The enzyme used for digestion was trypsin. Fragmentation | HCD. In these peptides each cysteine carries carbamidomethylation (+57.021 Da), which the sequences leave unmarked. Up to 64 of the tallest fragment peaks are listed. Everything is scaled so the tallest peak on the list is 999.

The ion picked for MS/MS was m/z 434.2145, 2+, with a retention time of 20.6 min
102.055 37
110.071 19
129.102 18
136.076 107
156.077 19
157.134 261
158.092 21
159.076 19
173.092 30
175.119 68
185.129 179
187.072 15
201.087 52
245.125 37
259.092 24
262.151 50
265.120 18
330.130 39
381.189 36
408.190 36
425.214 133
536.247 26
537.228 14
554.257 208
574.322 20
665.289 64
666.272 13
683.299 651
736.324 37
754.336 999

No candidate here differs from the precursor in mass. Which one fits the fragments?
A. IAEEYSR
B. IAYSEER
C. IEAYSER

Best fit: A
Matched b and y fragment ions: 7 for A, 4 for B and 3 for C.

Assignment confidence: very high, 99%
Explained peaks:
754.336: y6
683.299: y5
157.134: a2
554.257: y4
185.129: b2
425.214: y3
136.076: immonium Y
175.119: y1
665.289: y5-H2O
201.087: internal AE
262.151: y2
330.130: internal AEE
245.125: y2-NH3
102.055: immonium E
736.324: y6-H2O
408.190: y3-NH3
173.092: internal AE-CO
536.247: y4-H2O
259.092: internal EE
158.092: y1-NH3
537.228: y4-NH3
666.272: y5-NH3